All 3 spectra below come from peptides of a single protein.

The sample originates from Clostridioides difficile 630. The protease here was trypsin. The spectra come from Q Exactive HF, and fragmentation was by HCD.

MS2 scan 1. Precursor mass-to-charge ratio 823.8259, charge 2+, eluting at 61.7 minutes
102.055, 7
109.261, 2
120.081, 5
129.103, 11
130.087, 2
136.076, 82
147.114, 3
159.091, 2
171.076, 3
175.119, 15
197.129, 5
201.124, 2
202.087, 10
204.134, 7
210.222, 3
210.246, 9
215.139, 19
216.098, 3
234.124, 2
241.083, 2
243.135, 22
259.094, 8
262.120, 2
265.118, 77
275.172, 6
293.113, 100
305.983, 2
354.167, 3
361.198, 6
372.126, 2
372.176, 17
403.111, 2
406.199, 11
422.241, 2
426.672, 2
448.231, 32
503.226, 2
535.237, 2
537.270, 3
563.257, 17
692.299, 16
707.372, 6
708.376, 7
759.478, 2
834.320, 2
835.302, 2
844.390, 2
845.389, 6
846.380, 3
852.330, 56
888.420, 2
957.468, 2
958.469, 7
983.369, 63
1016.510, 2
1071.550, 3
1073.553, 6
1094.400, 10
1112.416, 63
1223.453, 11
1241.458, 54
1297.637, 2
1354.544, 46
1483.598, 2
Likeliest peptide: YELEEMC(+57.02)EDSWR
Match confidence: 0.99
Marked peaks:
- 293.11: b2
- 136.08: Y immonium
- 265.12: a2
- 983.37: y7
- 1112.42: y8
- 852.33: y6
- 1241.46: y9
- 1354.54: y10
- 448.23: y3
- 243.14: internal EL
- 215.14: internal EL-CO
- 563.26: y4
- 372.18: internal ELE
- 692.30: y5
- 175.12: y1
- 406.20: b3
- 1223.45: y9-H2O
- 1094.40: y8-H2O
- 259.09: internal EE
- 102.06: E immonium
- 361.20: y2
- 354.17: internal ELE-H2O
- 535.24: b4
- 241.08: internal EE-H2O
- 1483.60: y11
- 426.67: y6^2+
- 159.09: W immonium
- 835.30: y6-NH3
- 834.32: y6-H2O

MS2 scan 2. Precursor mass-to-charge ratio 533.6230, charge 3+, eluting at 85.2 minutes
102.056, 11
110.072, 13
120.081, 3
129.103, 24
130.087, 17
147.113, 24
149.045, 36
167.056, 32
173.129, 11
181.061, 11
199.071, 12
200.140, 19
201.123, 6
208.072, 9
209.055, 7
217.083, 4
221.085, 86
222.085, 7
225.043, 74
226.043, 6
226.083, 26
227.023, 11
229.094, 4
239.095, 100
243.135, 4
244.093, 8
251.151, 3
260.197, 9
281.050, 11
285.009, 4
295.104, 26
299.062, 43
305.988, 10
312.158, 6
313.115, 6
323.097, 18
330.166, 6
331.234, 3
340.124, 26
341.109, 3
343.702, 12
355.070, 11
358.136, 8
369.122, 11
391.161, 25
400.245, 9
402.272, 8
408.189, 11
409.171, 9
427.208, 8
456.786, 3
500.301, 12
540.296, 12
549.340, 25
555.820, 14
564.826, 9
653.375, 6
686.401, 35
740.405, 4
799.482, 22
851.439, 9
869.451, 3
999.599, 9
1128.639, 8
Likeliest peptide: ENNIESIIHFAALK
Match confidence: 0.99
Marked peaks:
- 686.40: y6
- 340.12: b3-H2O
- 226.08: b2-H2O
- 549.34: y5
- 129.10: y1-H2O
- 147.11: y1
- 799.48: y7
- 130.09: y1-NH3
- 555.82: y10-H2O^2+
- 110.07: H immonium
- 500.30: y9^2+
- 343.70: y6^2+
- 102.06: a1
- 564.83: y10^2+
- 400.25: y7^2+
- 999.60: y9
- 260.20: y2
- 402.27: y4
- 244.09: b2
- 1128.64: y10
- 358.14: b3
- 427.21: internal HFAA
- 312.16: internal IES-H2O
- 330.17: internal IES
- 331.23: y3
- 341.11: b3-NH3
- 456.79: y8^2+
- 120.08: F immonium

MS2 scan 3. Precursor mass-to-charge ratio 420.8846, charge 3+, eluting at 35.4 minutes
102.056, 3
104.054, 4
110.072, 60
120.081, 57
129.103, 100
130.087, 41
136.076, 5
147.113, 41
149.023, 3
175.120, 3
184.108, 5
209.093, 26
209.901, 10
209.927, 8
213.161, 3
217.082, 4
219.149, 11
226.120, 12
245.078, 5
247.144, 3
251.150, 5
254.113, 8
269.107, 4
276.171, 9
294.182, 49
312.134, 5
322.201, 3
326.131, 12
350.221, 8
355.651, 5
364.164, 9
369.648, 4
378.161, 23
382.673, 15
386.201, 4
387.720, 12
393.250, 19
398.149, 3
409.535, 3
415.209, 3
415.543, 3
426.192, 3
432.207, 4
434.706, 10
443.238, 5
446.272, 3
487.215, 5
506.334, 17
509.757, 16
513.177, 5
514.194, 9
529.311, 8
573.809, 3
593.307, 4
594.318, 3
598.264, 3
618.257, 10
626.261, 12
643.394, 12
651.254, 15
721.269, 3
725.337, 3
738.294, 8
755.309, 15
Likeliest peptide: NKDEMHIVFK
Match confidence: 0.99
Marked peaks:
- 129.10: y1-H2O
- 110.07: H immonium
- 120.08: F immonium
- 294.18: y2
- 147.11: y1
- 130.09: y1-NH3
- 378.16: b6^2+
- 393.25: y3
- 506.33: y4
- 509.76: y8^2+
- 755.31: b6
- 226.12: b2-NH3
- 387.72: y6^2+
- 643.39: y5
- 219.15: internal VF-CO
- 618.26: b5
- 434.71: b7^2+
- 276.17: y2-H2O
- 738.29: b6-NH3
- 350.22: internal HIV
- 245.08: internal DE
- 443.24: y7-H2O^2+
- 513.18: internal DEMH
- 251.15: internal HI
- 487.22: b4
- 217.08: internal DE-CO
- 104.05: M immonium
- 269.11: internal MH
- 369.65: b6-NH3^2+
- 573.81: y9^2+
- 415.54: p-NH3^3+ iso1
- 102.06: E immonium
- 247.14: internal VF
- 398.15: internal EMH
- 426.19: b7-NH3^2+
- 415.21: p-NH3^3+
- 213.16: internal IV
- 322.20: y5^2+

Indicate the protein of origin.
UDP-glucose 4-epimerase (galE, Q183E8).

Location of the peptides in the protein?
NKDEMHIVFK (61-70), ENNIESIIHFAALK (71-84), YELEEMCEDSWR (315-326).

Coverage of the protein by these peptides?
Residue count: 36 covered of 337 total (11%).